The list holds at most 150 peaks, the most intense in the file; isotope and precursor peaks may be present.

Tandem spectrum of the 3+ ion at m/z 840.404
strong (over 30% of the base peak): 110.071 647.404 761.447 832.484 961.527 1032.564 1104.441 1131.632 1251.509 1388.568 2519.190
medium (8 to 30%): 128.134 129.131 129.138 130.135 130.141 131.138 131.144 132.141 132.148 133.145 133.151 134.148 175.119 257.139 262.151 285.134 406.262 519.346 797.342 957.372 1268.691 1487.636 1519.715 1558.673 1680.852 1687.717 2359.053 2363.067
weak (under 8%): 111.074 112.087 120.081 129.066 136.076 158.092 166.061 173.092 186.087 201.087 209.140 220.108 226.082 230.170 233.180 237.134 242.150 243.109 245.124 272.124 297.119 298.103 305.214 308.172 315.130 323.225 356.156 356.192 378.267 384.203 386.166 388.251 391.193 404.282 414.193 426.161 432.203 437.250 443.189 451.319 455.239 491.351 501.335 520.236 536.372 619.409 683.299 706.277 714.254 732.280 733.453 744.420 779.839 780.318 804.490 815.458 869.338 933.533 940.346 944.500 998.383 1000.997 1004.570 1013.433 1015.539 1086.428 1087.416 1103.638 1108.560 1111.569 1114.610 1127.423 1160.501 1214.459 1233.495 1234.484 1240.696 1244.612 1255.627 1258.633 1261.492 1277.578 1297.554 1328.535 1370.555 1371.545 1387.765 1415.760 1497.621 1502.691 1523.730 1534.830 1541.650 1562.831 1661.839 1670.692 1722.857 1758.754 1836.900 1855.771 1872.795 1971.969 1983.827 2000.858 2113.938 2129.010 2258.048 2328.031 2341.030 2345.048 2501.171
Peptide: (tmtpro)-TIQNAEAVHFFC(cam)NYEESR (near certain, 99%)
Backbone bonds with an ion: 17 of 17; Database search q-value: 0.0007; Protein: 4-aminobutyrate aminotransferase, mitochondrial (Abat, P50554); Protein's organism: Rattus norvegicus; Neutral mass: 2518.190 Da; Order not shown by the fragments: none
Marked peaks:
1251.509  y9
1388.568  y10
1104.441  y8
110.071  Imm-H
1032.564  b7
1131.632  b8
761.447  b4
832.484  b5
961.527  b6
647.404  b3
2519.190  prec
957.372  y7
519.346  b2
128.134  tag reporter
129.138  tag reporter
130.141  tag reporter
132.148  tag reporter
129.131  tag reporter
134.148  tag reporter
133.151  tag reporter
133.145  tag reporter
262.151  y2
1487.636  y11
131.144  tag reporter
130.135  tag reporter
1268.691  b9
1558.673  y12
406.262  b1
285.134  int HF
797.342  y6
131.138  tag reporter
132.141  tag reporter
175.119  y1
257.139  int HF-28
1687.717  y13
1415.760  b10
391.193  y3
1371.545  y10-17
944.500  b6-17
1872.795  y15
683.299  y5
1758.754  y14
1015.539  b7-17
1836.900  b13
1103.638  a8
201.087  int AE
520.236  y4
158.092  y1-17
1562.831  b11
1234.484  y9-17
1983.827  y16-17
1114.610  b8-17
1240.696  a9
315.130  int NAE
243.109  int QN
237.134  int VH
1004.570  a7
933.533  a6
111.074  Imm-H 13C
815.458  b5-17
136.076  Imm-Y
1087.416  y8-17
120.081  Imm-F
501.335  b2-18
744.420  b4-17
186.087  int NA
804.490  a5
780.318  y6-17
1370.555  y10-18
308.172  int AVH
2113.938  y17
940.346  y7-17
2129.010  b15
1722.857  b12
2000.858  y16
305.214  whole tag
245.124  y2-17
1387.765  a10
384.203  int VHF
209.140  int VH-28
491.351  a2
2258.048  b16
733.453  a4
432.203  int HFF
272.124  int AEA
619.409  a3
386.166  int NAEA
1855.771  y15-17
1233.495  y9-18
779.839  y12^2
112.087  Imm-R-17
242.150  int IQ
1534.830  a11
1670.692  y13-17
1541.650  y12-17
378.267  a1
356.192  int IQN
173.092  int AE-28
455.239  int AVHF
297.119  int NAE-18
443.189  int QNAE
1086.428  y8-18

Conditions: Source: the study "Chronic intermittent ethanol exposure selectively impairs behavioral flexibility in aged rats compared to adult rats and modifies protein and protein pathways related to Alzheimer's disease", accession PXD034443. Derived from Rattus norvegicus. Experimental condition: material: hippocampus; time: aged (70 weeks old at start); tmt mix: ethanol gavage and water gavage rats; fraction: 21. Proteolytic enzyme: trypsin. Mass spectrometer: Q Exactive HF.